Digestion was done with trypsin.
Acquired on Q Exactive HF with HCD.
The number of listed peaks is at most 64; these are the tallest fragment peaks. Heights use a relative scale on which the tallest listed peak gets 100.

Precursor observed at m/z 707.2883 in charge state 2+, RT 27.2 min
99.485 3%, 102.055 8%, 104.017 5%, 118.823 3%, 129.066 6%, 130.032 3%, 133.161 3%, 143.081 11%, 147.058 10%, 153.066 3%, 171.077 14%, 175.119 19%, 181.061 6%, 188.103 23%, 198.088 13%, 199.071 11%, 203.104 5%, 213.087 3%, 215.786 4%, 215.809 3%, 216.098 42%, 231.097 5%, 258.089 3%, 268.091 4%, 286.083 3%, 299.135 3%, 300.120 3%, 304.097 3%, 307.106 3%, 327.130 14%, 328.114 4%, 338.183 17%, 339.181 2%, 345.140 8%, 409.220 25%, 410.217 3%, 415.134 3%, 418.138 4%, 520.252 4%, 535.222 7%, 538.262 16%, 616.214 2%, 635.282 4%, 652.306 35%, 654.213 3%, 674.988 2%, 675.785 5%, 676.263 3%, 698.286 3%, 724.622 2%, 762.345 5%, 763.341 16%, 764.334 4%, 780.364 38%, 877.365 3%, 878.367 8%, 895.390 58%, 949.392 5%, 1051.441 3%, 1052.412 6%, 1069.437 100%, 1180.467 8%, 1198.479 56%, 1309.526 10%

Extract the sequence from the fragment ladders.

Precursor m/z = 707.2883, charge = 2+, neutral mass = 1412.562 Da.

y ladder, starting at 19.018 for water plus a proton, read from the C-terminus:
y1 175.119: +156.101 = R
y2 338.183: +163.064 = Y
y3 409.220: +71.037 = A
y4 538.262: +129.042 = E
y5 652.306: +114.044 = N
y6 780.364: +128.058 = Q
y7 895.390: +115.026 = D
y 1069.437: +174.047 = perhaps S + S
y 1198.479: +129.042 = E
Taking the last y ion from MH+ leaves 215.09 = tentatively N + T, or Q + S, order unknown

Start at 1.007 (a proton) and follow the b series from the N-terminus:
b2 216.098: +215.091 = tentatively N + T, or Q + S, order unknown
b3 345.140: +129.042 = E

The steps fix [215.091 Da]E[174.047 Da]DQNEAYR, where a mass stands for residues that they leave open.

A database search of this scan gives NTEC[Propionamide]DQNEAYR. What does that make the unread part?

NT accounts for the 215.091 gap (calc. 215.091).
C[Propionamide] accounts for the 174.047 gap (calc. 174.046).
Total: 1412.563 Da calculated, 1412.562 Da from the precursor.

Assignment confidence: 0.90
Ions assigned:
  102.06 E immonium
  175.12 y1
  188.10 a2
  198.09 b2-H2O
  199.07 b2-NH3
  203.10 internal TE-CO
  213.09 internal TE-H2O
  216.10 b2
  231.10 internal TE
  286.08 internal EC[Propionamide]-H2O
  304.10 internal EC[Propionamide]
  327.13 b3-H2O
  328.11 b3-NH3
  338.18 y2
  345.14 b3
  409.22 y3
  418.14 internal C[Propionamide]DQ
  520.25 y4-H2O
  535.22 y8++
  538.26 y4
  635.28 y5-NH3
  652.31 y5
  698.29 prec-H2O++
  763.34 y6-NH3
  780.36 y6
  878.37 y7-NH3
  895.39 y7
  1052.41 y8-NH3
  1069.44 y8
  1180.47 y9-H2O
  1198.48 y9